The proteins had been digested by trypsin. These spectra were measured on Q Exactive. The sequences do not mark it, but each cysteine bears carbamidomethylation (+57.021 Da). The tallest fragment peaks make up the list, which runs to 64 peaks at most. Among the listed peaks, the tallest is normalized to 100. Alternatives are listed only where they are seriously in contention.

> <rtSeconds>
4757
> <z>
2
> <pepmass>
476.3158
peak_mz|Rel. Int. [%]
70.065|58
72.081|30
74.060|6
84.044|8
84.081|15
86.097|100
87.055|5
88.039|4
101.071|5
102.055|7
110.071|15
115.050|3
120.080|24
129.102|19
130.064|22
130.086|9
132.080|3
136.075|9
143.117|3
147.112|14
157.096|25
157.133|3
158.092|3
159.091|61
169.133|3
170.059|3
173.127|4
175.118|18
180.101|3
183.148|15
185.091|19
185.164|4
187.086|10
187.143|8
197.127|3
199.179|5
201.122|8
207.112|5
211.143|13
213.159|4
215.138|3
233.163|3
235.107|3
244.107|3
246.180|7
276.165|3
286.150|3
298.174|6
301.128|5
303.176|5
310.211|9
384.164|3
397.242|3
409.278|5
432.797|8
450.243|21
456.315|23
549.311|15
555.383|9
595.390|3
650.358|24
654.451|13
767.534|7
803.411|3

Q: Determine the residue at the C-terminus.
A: It is lysine (K).

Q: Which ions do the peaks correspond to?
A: P immonium 70.07; V immonium 72.08; K-NH3 immonium 84.08; L/I immonium 86.10; y(1)-H2O+ 129.10; y(1)-NH3+ 130.09; y(1)+ 147.11; a(2)+ 157.10; int. VP-CO 169.13; int. PI-CO 183.15; b(2)+ 185.09; int. IV-CO 185.16; int. VP 197.13; int. PI 211.14; int. IV 213.16; y(2)+ 246.18; b(3)+ 298.17; int. PIV 310.21; b(4)+ 397.24; int. PIVV 409.28; y(8)++ 432.80; y(4)+ 456.32; y(5)+ 555.38; y(6)+ 654.45; y(7)+ 767.53

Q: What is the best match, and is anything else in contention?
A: SPIVVPLVK - 99%